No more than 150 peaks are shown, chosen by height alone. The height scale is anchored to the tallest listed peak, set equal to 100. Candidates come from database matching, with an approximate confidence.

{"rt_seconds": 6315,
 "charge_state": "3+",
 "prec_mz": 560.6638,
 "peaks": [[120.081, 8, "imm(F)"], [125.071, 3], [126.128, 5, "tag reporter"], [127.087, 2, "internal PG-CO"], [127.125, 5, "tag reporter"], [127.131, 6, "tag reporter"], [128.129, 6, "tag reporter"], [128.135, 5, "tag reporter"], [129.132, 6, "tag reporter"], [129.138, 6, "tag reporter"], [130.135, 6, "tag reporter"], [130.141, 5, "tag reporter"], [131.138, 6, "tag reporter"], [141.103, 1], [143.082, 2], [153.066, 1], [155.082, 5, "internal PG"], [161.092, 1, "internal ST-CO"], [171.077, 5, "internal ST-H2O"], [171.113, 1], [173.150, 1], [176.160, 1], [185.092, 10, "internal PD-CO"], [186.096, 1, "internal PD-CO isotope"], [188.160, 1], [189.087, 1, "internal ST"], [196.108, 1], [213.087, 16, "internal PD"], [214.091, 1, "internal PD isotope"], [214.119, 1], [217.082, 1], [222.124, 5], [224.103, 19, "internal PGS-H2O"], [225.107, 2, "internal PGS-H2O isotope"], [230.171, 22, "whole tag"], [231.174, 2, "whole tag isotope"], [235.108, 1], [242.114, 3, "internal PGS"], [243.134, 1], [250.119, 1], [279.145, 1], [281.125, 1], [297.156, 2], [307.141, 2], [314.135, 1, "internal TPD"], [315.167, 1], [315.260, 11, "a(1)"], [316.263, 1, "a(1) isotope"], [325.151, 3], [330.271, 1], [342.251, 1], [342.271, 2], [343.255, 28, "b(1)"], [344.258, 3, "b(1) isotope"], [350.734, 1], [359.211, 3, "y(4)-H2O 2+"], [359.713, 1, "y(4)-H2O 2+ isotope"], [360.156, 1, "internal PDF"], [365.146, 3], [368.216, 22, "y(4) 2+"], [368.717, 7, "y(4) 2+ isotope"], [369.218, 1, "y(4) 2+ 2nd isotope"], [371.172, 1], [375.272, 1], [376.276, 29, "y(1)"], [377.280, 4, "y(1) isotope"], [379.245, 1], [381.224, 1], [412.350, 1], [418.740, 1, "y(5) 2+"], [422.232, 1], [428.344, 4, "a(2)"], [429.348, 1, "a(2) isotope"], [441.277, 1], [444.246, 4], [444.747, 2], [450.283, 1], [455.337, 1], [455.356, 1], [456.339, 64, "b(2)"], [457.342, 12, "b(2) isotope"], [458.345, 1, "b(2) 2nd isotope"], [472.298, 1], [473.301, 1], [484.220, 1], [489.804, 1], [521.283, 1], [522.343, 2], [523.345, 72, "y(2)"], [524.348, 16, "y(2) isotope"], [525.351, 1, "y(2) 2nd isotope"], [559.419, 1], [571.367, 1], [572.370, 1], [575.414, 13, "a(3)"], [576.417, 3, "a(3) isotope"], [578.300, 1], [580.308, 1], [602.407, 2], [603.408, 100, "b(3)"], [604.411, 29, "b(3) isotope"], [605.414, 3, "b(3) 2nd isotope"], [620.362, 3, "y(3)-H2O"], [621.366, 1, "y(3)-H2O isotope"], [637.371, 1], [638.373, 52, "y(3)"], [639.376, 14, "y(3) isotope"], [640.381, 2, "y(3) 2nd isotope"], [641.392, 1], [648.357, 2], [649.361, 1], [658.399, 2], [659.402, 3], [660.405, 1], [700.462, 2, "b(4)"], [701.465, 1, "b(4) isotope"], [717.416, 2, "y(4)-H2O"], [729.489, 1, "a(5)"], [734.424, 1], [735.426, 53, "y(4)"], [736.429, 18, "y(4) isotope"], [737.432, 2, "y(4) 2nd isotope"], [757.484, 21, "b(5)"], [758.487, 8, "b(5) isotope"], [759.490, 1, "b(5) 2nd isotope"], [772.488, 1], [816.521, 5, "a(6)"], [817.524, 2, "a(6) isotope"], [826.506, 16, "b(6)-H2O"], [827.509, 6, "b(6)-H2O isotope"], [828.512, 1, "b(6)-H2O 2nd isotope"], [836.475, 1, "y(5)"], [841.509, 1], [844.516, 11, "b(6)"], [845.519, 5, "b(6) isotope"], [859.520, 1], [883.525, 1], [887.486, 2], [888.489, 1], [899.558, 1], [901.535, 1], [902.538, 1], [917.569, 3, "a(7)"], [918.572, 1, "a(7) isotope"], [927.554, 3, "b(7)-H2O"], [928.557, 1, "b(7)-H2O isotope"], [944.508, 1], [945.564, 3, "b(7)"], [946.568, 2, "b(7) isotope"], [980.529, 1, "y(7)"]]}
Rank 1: [TMT6plex]-ILFPGSTPDFK[TMT6plex]
Posterior probability: 99%
Formula: C75[13C]8H128N14[15N]2O20 | Calculated mass: 1678.9700 Da | Matched intensity: 90% | Protein: Microtubule-associated protein futsch (futsch, Q9W596) | Position in protein: 545-555 | Taxon: Drosophila melanogaster

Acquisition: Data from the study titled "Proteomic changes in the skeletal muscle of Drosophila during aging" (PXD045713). The sample was taken from Drosophila melanogaster. Conditions of this sample: run type: fraction series; strain: w1118; material: thorax (skeletal muscle), male; mixed conditions: age 1 week and 8 weeks; fraction: 14. For digestion, trypsin was used. Data were collected with HCD fragmentation on Orbitrap Fusion.